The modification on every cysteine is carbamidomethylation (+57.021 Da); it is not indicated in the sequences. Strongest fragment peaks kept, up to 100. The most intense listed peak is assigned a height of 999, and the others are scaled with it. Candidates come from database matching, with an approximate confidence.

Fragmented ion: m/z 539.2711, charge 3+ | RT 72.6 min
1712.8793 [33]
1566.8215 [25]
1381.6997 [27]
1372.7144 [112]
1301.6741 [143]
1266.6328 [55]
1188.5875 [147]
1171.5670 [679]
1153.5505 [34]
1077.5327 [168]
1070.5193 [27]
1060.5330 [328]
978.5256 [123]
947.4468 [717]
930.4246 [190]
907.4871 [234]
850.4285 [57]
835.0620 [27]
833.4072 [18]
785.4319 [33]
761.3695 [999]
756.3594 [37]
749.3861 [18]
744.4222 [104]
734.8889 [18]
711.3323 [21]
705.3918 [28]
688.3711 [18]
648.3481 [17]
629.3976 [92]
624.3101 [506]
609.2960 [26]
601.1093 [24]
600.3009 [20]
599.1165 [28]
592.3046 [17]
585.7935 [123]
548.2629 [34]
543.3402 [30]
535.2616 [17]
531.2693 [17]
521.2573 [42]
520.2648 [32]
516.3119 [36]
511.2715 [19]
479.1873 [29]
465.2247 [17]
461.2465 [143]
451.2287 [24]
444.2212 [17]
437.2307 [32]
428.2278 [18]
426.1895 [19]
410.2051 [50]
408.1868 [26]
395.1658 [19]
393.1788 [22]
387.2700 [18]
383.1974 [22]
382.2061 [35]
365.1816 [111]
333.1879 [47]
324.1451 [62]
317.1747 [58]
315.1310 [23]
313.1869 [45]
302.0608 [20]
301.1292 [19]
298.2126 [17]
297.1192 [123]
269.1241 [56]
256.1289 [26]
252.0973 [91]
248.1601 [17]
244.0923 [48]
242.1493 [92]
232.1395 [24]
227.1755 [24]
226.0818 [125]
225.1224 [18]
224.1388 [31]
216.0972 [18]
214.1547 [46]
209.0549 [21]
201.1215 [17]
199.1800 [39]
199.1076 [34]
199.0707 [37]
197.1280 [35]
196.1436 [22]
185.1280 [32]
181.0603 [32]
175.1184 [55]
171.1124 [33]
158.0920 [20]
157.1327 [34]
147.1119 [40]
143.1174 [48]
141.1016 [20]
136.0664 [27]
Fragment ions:
y1 +R: 175.1184
y2 +G: 232.1395
y3 +T: 333.1879
y4 +Q: 461.2465
y5 +Y: 624.3101
y6 +H: 761.3695
y7 +W: 947.4468
y8 +L: 1060.5330
y9 +Q: 1188.5875
y10 +L: 1301.6741
y11 +A: 1372.7144
b2 +EN: 244.0923
b3 +A: 315.1310
y1-NH3: 158.0920
y4-NH3: 444.2212
y7-NH3: 930.4246
y7-H2O++: 465.2247
y9-NH3: 1171.5670
y9-H2O++: 585.7935
b2-H2O: 226.0818
b3-H2O: 297.1192
b4-H2O: 410.2051
a2: 216.0972
AL-CO internal: 157.1327
AL internal: 185.1280
LQ-CO internal: 214.1547
LQ internal: 242.1493
HY internal: 301.1292
ALQ internal: 313.1869
WH internal: 324.1451
YQT internal: 393.1788
QLW internal: 428.2278
LWH internal: 437.2307
Suggested sequence: ENALQLWHYQTGR (99%)
Modified residues: none
Bond coverage: 11 of 12
From protein: Uncharacterized protein (g.5606, A0A1B6FN51)
Protein positions: 226-238
Measured neutral mass: 1614.791 Da

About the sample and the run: Spermatostyles microdissected from seminal vesicles, sperm removed, solubilised in Laemmli buffer, separated by SDS-PAGE into 4 slices, in-gel trypsin digestion; nanoLC C18 90 min gradient on Orbitrap Fusion Lumos, data-dependent top-20 CID MS/MS. The sample: organism: Cuerna striata; material: spermatostyles (pooled from several males); extract: SDS-PAGE gel slice, in-gel tryptic digest; fraction: gel slice 4. Protein cleavage by trypsin. The experiment used Orbitrap Fusion Lumos as its mass spectrometer.